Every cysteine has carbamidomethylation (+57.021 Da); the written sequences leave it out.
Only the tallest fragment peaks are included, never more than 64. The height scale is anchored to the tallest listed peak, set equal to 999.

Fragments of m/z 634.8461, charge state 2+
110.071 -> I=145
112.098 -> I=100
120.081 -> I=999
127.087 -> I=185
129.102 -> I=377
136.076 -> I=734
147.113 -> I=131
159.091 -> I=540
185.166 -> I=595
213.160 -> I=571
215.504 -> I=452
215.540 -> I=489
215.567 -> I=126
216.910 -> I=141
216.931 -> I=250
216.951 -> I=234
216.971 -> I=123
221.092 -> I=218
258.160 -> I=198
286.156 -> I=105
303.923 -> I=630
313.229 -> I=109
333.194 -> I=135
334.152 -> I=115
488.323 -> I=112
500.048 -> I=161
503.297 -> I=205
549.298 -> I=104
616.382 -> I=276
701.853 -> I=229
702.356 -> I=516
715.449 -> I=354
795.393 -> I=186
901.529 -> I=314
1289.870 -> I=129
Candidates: {"YGFWVIGLWK": 0.99}
Mods: none; Molecular formula: C67H89N13O12; Calculated mass: 1267.6754 Da; Error: +1.8 ppm; Explained intensity: 42%; Bonds covered: 7 of 9; Precursor neutral mass: 1267.678 Da; Order not fixed by the main ion series: Y1-G2, G7-L8
Annotated peaks: {"147.113": "y_1", "333.194": "y_2", "503.297": "y_4", "616.382": "y_5", "715.449": "y_6", "901.529": "y_7", "221.092": "b_2", "129.102": "y_1-H2O", "120.081": "imm. F", "136.076": "imm. Y", "159.091": "imm. W"}

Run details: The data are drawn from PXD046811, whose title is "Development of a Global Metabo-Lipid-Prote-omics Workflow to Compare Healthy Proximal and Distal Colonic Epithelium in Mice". The sample is from Mus musculus. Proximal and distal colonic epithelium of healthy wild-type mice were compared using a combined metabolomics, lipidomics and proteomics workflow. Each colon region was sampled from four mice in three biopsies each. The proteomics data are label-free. Sample conditions: genotype: wild type; health: healthy. Cleaved with trypsin. For these measurements the instrument was Q Exactive HF-X and fragmentation was done by HCD.